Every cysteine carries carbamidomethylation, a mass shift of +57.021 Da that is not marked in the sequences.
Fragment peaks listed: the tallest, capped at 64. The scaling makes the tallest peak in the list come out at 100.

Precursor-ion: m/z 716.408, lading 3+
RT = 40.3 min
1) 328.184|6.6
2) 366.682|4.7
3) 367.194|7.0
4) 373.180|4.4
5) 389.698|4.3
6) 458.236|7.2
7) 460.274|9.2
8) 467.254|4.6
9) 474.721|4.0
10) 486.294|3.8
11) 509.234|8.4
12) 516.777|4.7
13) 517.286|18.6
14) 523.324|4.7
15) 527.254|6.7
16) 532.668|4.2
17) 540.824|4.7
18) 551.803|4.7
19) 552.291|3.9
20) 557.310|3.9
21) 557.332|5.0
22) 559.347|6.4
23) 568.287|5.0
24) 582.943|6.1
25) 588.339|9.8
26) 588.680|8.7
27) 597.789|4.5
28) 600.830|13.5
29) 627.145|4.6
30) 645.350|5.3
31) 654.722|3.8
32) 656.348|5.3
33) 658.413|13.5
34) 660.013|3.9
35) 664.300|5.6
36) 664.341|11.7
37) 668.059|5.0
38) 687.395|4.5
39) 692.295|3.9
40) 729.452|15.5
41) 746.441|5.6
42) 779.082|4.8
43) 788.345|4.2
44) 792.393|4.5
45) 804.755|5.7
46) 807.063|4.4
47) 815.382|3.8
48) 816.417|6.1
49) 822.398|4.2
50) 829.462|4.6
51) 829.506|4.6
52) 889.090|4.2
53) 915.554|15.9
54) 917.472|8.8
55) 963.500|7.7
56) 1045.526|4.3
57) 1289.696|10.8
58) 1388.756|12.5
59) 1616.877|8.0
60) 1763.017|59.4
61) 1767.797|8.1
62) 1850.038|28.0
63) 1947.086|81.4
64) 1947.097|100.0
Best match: SLPSPSSAHLAALSVAVVELAK, 90%
Modifications: none
Calculated mass: 2146.1998 Da
Intensity explained: 38%
Backbone bonds with an ion: 10 of 21
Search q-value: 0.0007
From protein: Terminal uridylyltransferase 4 (Tut4, B2RX14)
Species: Mus musculus
Order taken from the database: P5-S7, A8-L13, S14-V15, E19-K22
Labelled peaks:
1) 328.184|6.6 = VVE internal
2) 366.682|4.7 = ?
3) 367.194|7.0 = b4-H2O
4) 373.180|4.4 = ?
5) 389.698|4.3 = ?
6) 458.236|7.2 = ?
7) 460.274|9.2 = y4
8) 467.254|4.6 = ?
9) 474.721|4.0 = ?
10) 486.294|3.8 = ?
11) 509.234|8.4 = ?
12) 516.777|4.7 = ?
13) 517.286|18.6 = ?
14) 523.324|4.7 = ?
15) 527.254|6.7 = ?
16) 532.668|4.2 = ?
17) 540.824|4.7 = ?
18) 551.803|4.7 = ?
19) 552.291|3.9 = ?
20) 557.310|3.9 = ?
21) 557.332|5.0 = ?
22) 559.347|6.4 = y5
23) 568.287|5.0 = ?
24) 582.943|6.1 = ?
25) 588.339|9.8 = ?
26) 588.680|8.7 = ?
27) 597.789|4.5 = ?
28) 600.830|13.5 = ?
29) 627.145|4.6 = ?
30) 645.350|5.3 = ?
31) 654.722|3.8 = ?
32) 656.348|5.3 = ?
33) 658.413|13.5 = y6
34) 660.013|3.9 = ?
35) 664.300|5.6 = ?
36) 664.341|11.7 = ?
37) 668.059|5.0 = ?
38) 687.395|4.5 = y21+++
39) 692.295|3.9 = ?
40) 729.452|15.5 = y7
41) 746.441|5.6 = y15++
42) 779.082|4.8 = ?
43) 788.345|4.2 = ?
44) 792.393|4.5 = ?
45) 804.755|5.7 = ?
46) 807.063|4.4 = ?
47) 815.382|3.8 = ?
48) 816.417|6.1 = ?
49) 822.398|4.2 = ?
50) 829.462|4.6 = ?
51) 829.506|4.6 = ?
52) 889.090|4.2 = ?
53) 915.554|15.9 = y9
54) 917.472|8.8 = ?
55) 963.500|7.7 = ?
56) 1045.526|4.3 = ?
57) 1289.696|10.8 = ?
58) 1388.756|12.5 = ?
59) 1616.877|8.0 = ?
60) 1763.017|59.4 = y18
61) 1767.797|8.1 = ?
62) 1850.038|28.0 = y19
63) 1947.086|81.4 = y20
64) 1947.097|100.0 = ?

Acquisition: Organism(s): Mus musculus. Recorded for this sample: material: bone marrow myeloma cells; treatment: immunoprecipitation with anti-YBX1 antibody; extract: YBX1 immunoprecipitate, in-gel trypsin digest. The protease here was trypsin. How were the spectra acquired? On Q Exactive HF, using CID.